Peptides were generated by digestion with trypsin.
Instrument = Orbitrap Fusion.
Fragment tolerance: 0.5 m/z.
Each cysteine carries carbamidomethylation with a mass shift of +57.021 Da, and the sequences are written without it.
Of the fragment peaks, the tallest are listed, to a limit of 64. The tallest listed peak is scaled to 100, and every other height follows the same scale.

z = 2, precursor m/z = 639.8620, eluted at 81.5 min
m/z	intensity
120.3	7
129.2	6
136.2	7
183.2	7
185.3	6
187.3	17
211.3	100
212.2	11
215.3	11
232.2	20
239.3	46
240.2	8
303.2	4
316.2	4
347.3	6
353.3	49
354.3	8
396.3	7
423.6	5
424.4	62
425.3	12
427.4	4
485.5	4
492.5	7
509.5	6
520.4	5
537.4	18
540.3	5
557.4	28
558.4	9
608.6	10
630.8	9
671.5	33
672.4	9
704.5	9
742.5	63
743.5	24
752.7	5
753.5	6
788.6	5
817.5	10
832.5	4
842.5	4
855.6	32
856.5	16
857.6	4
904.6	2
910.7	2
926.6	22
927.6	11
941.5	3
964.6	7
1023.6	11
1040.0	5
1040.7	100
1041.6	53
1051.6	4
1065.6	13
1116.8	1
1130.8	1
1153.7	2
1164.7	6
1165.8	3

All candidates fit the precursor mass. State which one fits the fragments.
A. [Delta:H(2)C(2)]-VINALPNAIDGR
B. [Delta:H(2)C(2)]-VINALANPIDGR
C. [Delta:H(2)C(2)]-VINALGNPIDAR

Best fit: B
Series b and y, matched ions: 12 for A, 15 for B and 10 for C.

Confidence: 0.90
Ion assignments: 211.3 (a(2)), 232.2 (y(2)), 239.3 (b(2)), 347.3 (y(3)), 353.3 (b(3)), 354.3 (b(3) iso1), 396.3 (a(4)), 424.4 (b(4)), 425.3 (b(4) iso1), 509.5 (a(5)), 520.4 (b(5)-NH3), 537.4 (b(5)), 540.3 (y(5)-NH3), 557.4 (y(5)), 558.4 (y(5) iso1), 608.6 (b(6)), 630.8 (parent-H2O^2+), 671.5 (y(6)), 672.4 (y(6) iso1), 704.5 (b(7)-H2O), 742.5 (y(7)), 743.5 (y(7) iso1), 855.6 (y(8)), 856.5 (y(8) iso1), 904.6 (a(9)), 926.6 (y(9)), 927.6 (y(9) iso1), 1023.6 (y(10)-NH3), 1040.7 (y(10)), 1041.6 (y(10) iso1), 1153.7 (y(11))